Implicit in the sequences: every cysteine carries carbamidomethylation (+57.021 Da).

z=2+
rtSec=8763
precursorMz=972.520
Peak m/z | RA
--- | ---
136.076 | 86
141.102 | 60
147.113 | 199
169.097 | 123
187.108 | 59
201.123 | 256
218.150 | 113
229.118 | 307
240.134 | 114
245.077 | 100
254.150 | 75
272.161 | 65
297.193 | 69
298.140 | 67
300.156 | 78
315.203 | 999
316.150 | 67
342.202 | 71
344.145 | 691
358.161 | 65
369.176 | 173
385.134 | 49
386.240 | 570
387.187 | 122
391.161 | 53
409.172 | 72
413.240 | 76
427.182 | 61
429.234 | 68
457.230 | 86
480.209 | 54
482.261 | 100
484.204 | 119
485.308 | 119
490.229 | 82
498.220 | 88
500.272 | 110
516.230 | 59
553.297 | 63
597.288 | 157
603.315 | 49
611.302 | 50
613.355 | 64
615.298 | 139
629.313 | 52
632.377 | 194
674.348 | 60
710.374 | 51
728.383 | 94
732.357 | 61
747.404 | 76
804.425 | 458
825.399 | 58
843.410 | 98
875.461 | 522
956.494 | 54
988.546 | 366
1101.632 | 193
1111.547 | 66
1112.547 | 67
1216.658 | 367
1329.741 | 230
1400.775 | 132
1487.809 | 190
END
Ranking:
1. VEDLSALDLLAGDFVAPAK (very strong, 99%)
Mods: none | Elemental formula: C88H142N20O29 | Calculated monoisotopic mass: 1943.0252 Da | Bond coverage: 17 of 18 | Order not shown by the fragments: V1-E2
Peaks accounted for:
141.102 internal AP-28
147.113 y(1)
169.097 internal AP
201.123 a(2)
218.150 y(2)
229.118 b(2)
240.134 internal APA
245.077 internal ED
254.150 internal LSA-18
272.161 internal LSA
297.193 y(3)-18
300.156 internal ALD
315.203 y(3)
316.150 a(3)
342.202 internal LDL
344.145 b(3)
358.161 internal EDL
386.240 y(4)
387.187 internal DLSA
391.161 internal AGDF
413.240 internal ALDL
429.234 y(9)-18^2
457.230 b(4)
485.308 y(5)
597.288 b(6)-18
615.298 b(6)
632.377 y(6)
710.374 b(7)-18
728.383 b(7)
747.404 y(7)
804.425 y(8)
825.399 b(8)-18
843.410 b(8)
875.461 y(9)
956.494 b(9)
988.546 y(10)
1101.632 y(11)
1216.658 y(12)
1329.741 y(13)
1400.775 y(14)
1487.809 y(15)

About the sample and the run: The biological material was derived from Dicentrarchus labrax. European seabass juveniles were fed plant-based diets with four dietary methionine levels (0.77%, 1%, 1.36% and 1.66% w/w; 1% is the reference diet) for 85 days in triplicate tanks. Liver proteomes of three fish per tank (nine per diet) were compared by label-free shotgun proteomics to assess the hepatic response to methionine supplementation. Experimental condition: material: liver; time: 85 days of feeding. Protease: trypsin. Instrument of acquisition: Q Exactive.